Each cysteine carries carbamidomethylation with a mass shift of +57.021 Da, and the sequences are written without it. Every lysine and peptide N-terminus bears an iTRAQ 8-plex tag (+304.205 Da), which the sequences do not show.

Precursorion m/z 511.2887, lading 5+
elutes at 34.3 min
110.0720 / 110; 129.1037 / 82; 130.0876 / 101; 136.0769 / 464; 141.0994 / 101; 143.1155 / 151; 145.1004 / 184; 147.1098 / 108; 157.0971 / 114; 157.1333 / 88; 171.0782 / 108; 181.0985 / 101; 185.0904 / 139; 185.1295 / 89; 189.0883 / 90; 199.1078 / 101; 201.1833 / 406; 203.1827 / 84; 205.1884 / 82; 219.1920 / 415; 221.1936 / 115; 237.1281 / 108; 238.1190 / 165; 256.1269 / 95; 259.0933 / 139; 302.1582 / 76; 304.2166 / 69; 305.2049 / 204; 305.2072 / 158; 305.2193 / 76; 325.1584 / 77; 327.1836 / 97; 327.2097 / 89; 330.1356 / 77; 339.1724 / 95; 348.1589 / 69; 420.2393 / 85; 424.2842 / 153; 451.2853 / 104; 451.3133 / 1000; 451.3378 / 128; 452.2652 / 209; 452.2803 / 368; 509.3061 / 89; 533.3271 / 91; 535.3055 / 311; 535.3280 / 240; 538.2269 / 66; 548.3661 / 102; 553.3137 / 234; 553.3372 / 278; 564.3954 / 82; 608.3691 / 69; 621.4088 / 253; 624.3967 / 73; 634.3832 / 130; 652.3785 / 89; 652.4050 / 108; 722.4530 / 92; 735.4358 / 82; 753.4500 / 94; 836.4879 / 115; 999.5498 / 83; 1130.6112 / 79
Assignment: FTVTTYSPTGVAITSTGIK, probability 90%
Mods: only the fixed ones; Calculated mass: 2551.4359 Da; Precursor mass error: -11.3 ppm; Bond coverage: 8 of 18; Residues whose order the peaks leave open: T5-S15
Fragment matches:
mz,ion
451.3133,y1
136.0769,Imm-Y
452.2803,b1
553.3372,b2
621.4088,y3
535.3280,b2-H2O
238.1190,PTG-H2O internal
305.2072,whole tag
424.2842,a1
634.3832,b3-H2O
836.4879,b5-H2O
652.4050,b3
256.1269,PTG internal
753.4500,b4
722.4530,y4
999.5498,b6-H2O
564.3954,y2
735.4358,b4-H2O
624.3967,a3
348.1589,YSP internal

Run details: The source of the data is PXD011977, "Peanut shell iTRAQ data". The sample was sourced from Arachis hypogaea. Sample details: run type: fraction series; material: shell; extract: high-pH reversed-phase peptide fraction; itraq channels: mixed treatment conditions. Enzymatic digestion was performed using trypsin. The mass spectrometer used for acquisition was TripleTOF 5600.